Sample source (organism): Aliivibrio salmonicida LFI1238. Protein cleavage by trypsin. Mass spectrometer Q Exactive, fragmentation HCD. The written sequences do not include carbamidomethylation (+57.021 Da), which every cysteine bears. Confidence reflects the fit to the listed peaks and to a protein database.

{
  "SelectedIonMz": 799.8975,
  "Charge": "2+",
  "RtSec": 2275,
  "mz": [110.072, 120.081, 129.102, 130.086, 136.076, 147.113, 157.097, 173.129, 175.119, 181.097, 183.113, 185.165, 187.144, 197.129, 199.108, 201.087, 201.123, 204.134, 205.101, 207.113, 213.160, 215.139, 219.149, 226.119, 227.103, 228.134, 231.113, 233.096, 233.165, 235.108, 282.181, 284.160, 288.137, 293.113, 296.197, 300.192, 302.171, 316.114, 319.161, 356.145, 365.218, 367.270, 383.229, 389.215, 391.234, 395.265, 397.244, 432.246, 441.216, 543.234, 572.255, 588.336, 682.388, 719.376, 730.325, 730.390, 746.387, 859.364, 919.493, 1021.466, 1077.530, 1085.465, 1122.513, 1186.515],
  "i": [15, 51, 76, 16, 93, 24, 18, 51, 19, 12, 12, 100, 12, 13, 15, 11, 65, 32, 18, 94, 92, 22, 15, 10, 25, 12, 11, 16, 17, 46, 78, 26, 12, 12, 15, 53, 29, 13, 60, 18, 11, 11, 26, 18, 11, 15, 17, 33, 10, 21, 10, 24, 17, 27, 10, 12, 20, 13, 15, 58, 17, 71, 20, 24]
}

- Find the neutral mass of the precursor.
  1597.780 Da, where the mass equals 2 times (m/z − 1.00728).

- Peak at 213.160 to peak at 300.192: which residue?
  The distance between the peaks is 87.032, which fits the residue mass of serine (S), 87.032.

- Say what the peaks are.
  120.081 -> F immonium, 129.102 -> y1-H2O, 130.086 -> y1-NH3, 147.113 -> y1, 185.165 -> a2, 213.160 -> b2, 282.181 -> b3-H2O, 284.160 -> int(SIT-H2O), 300.192 -> b3, 302.171 -> int(SIT), 356.145 -> int(PEE), 395.265 -> b4-H2O, 441.216 -> y3, 543.234 -> y9++, 572.255 -> y4, 730.325 -> y6, 859.364 -> y7, 1021.466 -> y9-CH4SO, 1085.465 -> y9, 1122.513 -> y10-CH4SO, 1186.515 -> y10

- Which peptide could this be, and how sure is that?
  {"VLSITPEESAMFM[Oxidation]K": 0.95, "VLSITPEESAM[Oxidation]FMK": 0.05}

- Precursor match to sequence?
  +4.6 ppm, based on a calculated m/z of 799.8939.

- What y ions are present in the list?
  y1, y3, y4, y6, y7, y9 and y10.